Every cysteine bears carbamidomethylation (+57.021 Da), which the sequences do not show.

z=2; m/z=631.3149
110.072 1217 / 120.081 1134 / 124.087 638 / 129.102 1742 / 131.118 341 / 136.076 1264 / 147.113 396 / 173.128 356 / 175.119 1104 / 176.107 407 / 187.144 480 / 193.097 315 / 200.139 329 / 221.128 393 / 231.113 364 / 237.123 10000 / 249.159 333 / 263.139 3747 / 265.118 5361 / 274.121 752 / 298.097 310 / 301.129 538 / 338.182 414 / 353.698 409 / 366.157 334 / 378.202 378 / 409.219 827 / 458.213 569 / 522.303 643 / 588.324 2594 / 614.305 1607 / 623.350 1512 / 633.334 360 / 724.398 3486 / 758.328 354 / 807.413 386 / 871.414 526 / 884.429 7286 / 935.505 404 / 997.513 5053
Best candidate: TYICTTLAYR
Match probability: 99%
Elemental formula: C56H88N14O17S
Bond coverage: 8 of 9
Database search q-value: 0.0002
Source protein: Predicted membrane protein (A0A0F7SRY2)
Species: Phaffia rhodozyma
Order taken from the database: T1-Y2
Ions assigned: a2 = 237.123, y7 = 884.429, b2 = 265.118, y8 = 997.513, y6 = 724.398, y5 = 623.350, immonium Y = 136.076, y1 = 175.119, y3 = 409.219, int IC = 274.121, y4 = 522.303, y2 = 338.182, y6-H2O++ = 353.698, b3 = 378.202

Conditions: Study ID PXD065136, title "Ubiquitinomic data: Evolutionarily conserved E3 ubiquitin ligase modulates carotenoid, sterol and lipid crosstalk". This sample is of Phaffia rhodozyma origin. Digestion enzyme: trypsin. The measurements used Q Exactive HF-X as the mass spectrometer and HCD for fragmentation.